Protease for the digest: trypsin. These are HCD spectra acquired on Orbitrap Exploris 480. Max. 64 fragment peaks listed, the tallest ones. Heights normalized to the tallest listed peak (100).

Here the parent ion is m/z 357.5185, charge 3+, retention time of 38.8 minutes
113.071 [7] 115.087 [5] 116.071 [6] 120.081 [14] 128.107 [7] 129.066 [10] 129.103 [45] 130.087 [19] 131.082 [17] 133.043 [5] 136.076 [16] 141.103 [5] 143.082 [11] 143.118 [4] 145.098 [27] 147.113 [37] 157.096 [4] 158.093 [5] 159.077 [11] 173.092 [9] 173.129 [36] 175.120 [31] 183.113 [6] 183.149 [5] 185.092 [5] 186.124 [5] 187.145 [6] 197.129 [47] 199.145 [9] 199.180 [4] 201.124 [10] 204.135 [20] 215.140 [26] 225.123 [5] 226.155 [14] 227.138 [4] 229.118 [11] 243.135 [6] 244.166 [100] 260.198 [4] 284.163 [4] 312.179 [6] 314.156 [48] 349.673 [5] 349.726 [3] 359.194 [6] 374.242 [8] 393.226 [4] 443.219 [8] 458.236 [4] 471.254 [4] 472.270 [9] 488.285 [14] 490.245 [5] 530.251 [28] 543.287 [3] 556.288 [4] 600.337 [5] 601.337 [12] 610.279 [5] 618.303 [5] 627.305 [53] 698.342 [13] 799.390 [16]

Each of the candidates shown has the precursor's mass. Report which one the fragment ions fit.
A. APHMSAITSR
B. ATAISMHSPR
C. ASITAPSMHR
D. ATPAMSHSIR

C, that is, ASITAPSMHR.

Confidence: almost certain, 99%
Fragment annotation:
175.12 y_1+
312.18 y_2+
443.22 y_3+
530.25 y_4+
627.31 y_5+
314.16 y_5++
698.34 y_6+
349.67 y_6++
799.39 y_7+
159.08 b_2+
158.09 y_1-NH3+
610.28 y_5-NH3+
131.08 a_2+
244.17 a_3+